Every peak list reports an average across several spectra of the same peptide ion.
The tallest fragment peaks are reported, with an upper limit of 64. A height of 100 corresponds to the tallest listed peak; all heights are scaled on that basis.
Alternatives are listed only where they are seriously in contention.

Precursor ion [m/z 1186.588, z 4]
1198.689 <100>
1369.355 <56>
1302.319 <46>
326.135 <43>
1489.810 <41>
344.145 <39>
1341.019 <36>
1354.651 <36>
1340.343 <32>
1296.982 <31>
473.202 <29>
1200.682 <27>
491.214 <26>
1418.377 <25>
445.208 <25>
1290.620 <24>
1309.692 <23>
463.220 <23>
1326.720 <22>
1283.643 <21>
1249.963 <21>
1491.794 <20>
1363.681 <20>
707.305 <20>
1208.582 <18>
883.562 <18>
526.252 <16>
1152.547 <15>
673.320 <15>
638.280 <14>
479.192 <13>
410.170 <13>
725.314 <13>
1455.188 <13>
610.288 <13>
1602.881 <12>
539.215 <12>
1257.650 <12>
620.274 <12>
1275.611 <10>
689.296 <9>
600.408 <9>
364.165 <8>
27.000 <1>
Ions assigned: b3-H2O at 326.135; b3 at 344.145; internal DFF at 410.170; a4 at 463.220; b4-H2O at 473.202; b4 at 491.214; y5 at 600.408; a5 at 610.288; b5-H2O at 620.274; b5 at 638.280; b6-H2O at 707.305; b6 at 725.314; y8 at 883.562; y11 at 1198.689; y33+++ at 1249.963; y22++ at 1257.650; y34+++ at 1283.643; y36+++ at 1340.343; y37+++ at 1369.355; y38+++ at 1418.377; y13 at 1489.810; y14 at 1602.881
Interpretation: EVDFFSIGTNDLTQYTLAVDRGN[Deamidated]DMISHLYQPMSPSVLNLIK
Estimated confidence: 65%
Close rivals: EVDFFSIGTN[Deamidated]DLTQYTLAVDRGNDMISHLYQPMSPSVLNLIK, 25%
The site of the modification is ambiguous.
Taxon: Escherichia coli

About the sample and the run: The sample was taken from Escherichia coli. How were the ions fragmented? By HCD.